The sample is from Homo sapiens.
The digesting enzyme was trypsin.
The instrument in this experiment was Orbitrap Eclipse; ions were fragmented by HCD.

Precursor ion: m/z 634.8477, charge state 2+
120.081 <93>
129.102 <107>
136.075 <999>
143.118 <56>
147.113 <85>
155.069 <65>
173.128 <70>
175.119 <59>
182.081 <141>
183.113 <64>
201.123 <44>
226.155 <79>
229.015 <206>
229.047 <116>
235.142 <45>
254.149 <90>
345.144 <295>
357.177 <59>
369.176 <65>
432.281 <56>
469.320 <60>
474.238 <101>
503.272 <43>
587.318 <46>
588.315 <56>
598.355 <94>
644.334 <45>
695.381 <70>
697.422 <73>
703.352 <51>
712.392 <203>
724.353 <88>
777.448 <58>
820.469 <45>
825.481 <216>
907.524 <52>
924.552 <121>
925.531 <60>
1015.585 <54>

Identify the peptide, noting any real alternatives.
NLKLENLVYY (confident)

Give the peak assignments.
136.08: immonium Y
182.08: y1+
345.14: y2+
357.18: LEN internal
598.36: b5+
712.39: b6+
825.48: b7+
907.52: b8-NH3+
924.55: b8+

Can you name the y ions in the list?
y1 and y2.